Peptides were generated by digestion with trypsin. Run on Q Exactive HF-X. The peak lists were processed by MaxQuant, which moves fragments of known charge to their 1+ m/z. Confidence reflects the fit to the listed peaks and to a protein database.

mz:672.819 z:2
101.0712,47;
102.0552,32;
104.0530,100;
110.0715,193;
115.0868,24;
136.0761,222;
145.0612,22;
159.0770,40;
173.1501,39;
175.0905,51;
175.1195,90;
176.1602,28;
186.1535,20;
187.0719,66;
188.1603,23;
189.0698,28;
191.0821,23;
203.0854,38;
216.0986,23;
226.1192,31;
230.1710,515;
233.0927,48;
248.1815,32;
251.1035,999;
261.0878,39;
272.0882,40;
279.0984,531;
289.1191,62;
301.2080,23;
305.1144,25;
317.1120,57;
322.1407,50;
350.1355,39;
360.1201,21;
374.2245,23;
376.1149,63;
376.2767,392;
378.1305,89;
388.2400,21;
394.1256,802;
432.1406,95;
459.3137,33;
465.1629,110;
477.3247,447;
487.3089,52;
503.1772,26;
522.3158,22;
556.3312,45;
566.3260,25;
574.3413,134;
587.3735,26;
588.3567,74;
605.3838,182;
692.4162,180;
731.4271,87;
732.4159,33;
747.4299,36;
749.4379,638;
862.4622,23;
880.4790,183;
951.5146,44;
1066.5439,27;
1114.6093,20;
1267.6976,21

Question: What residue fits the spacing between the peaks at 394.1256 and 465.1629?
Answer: The separation is 71.0373, consistent with alanine (A) at residue mass 71.0371.

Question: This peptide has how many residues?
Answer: Number of residues: 10.

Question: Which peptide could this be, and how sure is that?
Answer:
  DYDAMGSQTK(tmt) (99%)

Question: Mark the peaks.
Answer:
101.0712	immonium Q
104.0530	immonium M
136.0761	immonium Y
145.0612	internal-GS
159.0770	internal-DA-CO
175.0905	internal-AM-CO
187.0719	internal-DA
189.0698	internal-MG
203.0854	internal-AM
216.0986	internal-SQ
230.1710	whole tag
251.1035	a2
261.0878	b2-H2O
279.0984	b2
350.1355	internal-YDA
376.1149	b3-H2O
376.2767	y1
394.1256	b3
459.3137	y2-H2O
465.1629	b4
477.3247	y2
587.3735	y3-H2O
588.3567	y3-NH3
605.3838	y3
692.4162	y4
731.4271	y5-H2O
732.4159	y5-NH3
749.4379	y5
862.4622	y6-H2O
880.4790	y6
951.5146	y7
1066.5439	y8

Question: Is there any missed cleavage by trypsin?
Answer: No site was missed.